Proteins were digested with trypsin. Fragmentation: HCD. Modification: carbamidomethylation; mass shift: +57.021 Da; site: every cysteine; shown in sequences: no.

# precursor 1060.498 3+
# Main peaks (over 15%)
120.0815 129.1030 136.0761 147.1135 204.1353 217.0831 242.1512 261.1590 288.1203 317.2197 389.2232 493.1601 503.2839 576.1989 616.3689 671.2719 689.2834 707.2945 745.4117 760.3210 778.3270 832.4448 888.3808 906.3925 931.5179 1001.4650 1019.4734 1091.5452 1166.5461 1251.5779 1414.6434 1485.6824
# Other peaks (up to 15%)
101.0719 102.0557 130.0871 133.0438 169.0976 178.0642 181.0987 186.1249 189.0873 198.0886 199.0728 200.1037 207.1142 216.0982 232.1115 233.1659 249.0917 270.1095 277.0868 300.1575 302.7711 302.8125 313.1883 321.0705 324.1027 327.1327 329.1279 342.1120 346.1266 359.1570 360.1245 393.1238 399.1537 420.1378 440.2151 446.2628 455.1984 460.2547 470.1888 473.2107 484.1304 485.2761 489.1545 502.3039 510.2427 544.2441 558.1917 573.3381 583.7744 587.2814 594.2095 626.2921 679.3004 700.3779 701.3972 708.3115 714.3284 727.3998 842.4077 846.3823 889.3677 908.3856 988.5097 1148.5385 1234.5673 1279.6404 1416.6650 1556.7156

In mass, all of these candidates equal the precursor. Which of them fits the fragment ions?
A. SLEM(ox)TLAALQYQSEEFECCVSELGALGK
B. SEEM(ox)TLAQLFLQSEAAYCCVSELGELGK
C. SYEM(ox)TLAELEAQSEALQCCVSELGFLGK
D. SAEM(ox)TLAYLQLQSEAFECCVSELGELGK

B, which is SEEM(ox)TLAQLFLQSEAAYCCVSELGELGK. b and y ions that find a matching peak: 3 for A, 25 for B, 4 for C and 13 for D.

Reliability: 99%
Explained peaks: 832.4448 -> y8 | 503.2839 -> y5 | 204.1353 -> y2 | 1251.5779 -> y11 | 317.2197 -> y3 | 616.3689 -> y6 | 1091.5452 -> y10 | 1414.6434 -> y12 | 120.0815 -> immonium F | 1019.4734 -> b9 | 689.2834 -> b6-H2O | 136.0761 -> immonium Y | 217.0831 -> b2 | 931.5179 -> y9 | 242.1512 -> internal QL | 707.2945 -> b6 | 745.4117 -> y7 | 1485.6824 -> y13 | 906.3925 -> b8 | 288.1203 -> internal SEA | 760.3210 -> b7-H2O | 129.1030 -> y1-H2O | 493.1601 -> b4 | 778.3270 -> b7 | 1166.5461 -> b10 | 576.1989 -> b5-H2O | 261.1590 -> internal LF | 389.2232 -> internal QLF | 147.1135 -> y1 | 1001.4650 -> b9-H2O | 888.3808 -> b8-H2O | 1148.5385 -> b10-H2O | 346.1266 -> b3 | 233.1659 -> internal LF-CO | 313.1883 -> internal LAQ | 446.2628 -> y4 | 420.1378 -> internal CCV | 277.0868 -> internal EM(ox) | 198.0886 -> internal QS-H2O | 300.1575 -> internal ELG | 321.0705 -> internal CC | 101.0719 -> immonium Q | 626.2921 -> y11 2+ | 594.2095 -> b5 | 359.1570 -> internal SEAA | 324.1027 -> internal YC | 189.0873 -> a2 | 200.1037 -> internal AQ | 1556.7156 -> y14 | 186.1249 -> y2-H2O | 133.0438 -> immonium C(cam) | 102.0557 -> immonium E | 1279.6404 -> b11 | 679.3004 -> a6 | 199.0728 -> b2-H2O | 130.0871 -> y1-NH3 | 727.3998 -> y7-H2O | 502.3039 -> internal QLFL | 889.3677 -> b8-NH3 | 249.0917 -> internal M(ox)T | 216.0982 -> internal QS | 460.2547 -> internal AQLF | 485.2761 -> y5-H2O | 484.1304 -> internal YCC | 270.1095 -> internal SEA-H2O